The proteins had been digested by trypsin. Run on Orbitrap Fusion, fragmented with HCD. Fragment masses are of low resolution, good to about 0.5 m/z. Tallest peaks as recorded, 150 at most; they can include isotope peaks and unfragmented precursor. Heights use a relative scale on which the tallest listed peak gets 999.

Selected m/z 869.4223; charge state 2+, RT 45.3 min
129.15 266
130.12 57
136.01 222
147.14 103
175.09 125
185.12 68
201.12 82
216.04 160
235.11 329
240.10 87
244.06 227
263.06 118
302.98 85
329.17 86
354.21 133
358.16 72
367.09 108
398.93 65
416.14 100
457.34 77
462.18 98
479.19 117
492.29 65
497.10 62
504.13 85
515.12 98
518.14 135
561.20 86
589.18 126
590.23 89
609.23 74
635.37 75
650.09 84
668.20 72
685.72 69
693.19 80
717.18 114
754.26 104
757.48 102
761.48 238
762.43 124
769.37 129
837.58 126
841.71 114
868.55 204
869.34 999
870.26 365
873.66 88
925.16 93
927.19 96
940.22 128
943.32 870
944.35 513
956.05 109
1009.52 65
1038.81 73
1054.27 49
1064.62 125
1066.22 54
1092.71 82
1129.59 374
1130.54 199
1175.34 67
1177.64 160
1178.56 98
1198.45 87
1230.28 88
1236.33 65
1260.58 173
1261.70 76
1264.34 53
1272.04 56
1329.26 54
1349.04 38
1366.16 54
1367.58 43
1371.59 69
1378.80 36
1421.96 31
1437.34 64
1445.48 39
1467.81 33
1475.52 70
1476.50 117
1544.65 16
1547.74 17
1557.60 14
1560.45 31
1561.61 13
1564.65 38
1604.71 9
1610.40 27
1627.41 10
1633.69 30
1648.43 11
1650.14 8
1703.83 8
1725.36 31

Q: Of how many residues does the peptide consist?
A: The peptide has 15 residues.

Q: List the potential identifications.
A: YVSQMSVPEQAELEK (99%)

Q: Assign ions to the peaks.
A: 147.14 [y1]; 518.14 [y4]; 589.18 [y5]; 717.18 [y6]; 943.32 [y8]; 1129.59 [y10]; 1260.58 [y11]; 1475.52 [y13]; 263.06 [b2]; 609.23 [b5]; 129.15 [y1-H2O]; 1371.59 [y12-NH3]; 685.72 [y12-H2O²⁺]; 1445.48 [b13-NH3]; 235.11 [a2]; 668.20 [a6]; 944.35 [y8 13C]; 1130.54 [y10 13C]; 1261.70 [y11 13C]

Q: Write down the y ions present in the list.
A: y1, y4, y5, y6, y8, y10, y11 and y13.

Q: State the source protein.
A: Pericentriolar material 1 protein (pcm1, Q9PVV4), residues 86 to 100; the same sequence is also encoded elsewhere (other genes: 3).

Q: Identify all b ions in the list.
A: b2 and b5.

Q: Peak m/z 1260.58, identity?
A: The ion at m/z 1260.58 is y11, corresponding to the last 11 residues (MSVPEQAELEK), charge 1+.